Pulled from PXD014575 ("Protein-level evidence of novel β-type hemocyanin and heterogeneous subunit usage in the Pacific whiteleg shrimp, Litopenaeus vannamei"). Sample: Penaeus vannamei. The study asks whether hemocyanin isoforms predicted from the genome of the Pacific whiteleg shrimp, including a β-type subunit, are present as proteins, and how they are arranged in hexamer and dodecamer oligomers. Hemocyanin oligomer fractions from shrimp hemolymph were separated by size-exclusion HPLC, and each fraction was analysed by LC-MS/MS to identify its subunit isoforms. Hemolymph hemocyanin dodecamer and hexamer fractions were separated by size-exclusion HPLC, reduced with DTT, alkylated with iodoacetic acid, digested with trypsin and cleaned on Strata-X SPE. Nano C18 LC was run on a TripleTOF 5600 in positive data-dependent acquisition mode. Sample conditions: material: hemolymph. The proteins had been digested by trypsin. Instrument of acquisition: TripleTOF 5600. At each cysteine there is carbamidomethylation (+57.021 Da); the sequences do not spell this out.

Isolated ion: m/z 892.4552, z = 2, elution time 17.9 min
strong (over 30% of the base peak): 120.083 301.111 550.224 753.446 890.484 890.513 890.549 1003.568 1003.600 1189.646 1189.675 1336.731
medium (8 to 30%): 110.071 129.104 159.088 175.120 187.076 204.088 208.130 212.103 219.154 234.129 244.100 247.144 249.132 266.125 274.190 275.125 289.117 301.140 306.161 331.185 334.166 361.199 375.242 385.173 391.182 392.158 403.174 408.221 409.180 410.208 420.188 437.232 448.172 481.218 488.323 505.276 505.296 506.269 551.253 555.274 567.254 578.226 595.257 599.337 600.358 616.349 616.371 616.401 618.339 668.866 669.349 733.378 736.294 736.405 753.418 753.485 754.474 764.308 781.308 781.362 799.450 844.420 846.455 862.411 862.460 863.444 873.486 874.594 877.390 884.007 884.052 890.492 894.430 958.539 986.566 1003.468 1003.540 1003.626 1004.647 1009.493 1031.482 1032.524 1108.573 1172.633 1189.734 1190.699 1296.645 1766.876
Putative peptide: GENFFWIHHQLTVR
Confidence: 99%
Also possible: none close
PTMs: none | Precursor error: +0.2 ppm | Matched intensity: 30% | Cleavages seen: 11 of 13 | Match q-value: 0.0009
Matched peaks: Imm-H (110.071), Imm-F (120.083), y_1 (175.120), y_2 (274.190), b_3 (301.111), y_3 (375.242), y_7-NH3(2+) (437.232), y_4 (488.323), b_5-NH3 (578.226), b_5 (595.257), y_5 (616.371), y_10(2+) (668.866), y_6-NH3 (736.405), y_6 (753.446), b_6-NH3 (764.308), y_7-NH3 (873.486), b_7-NH3 (877.390), y_7 (890.492), b_7 (894.430), y_8-NH3 (986.566), y_8 (1003.568), b_8 (1031.482), y_9-NH3 (1172.633), y_9 (1189.646), y_10 (1336.731)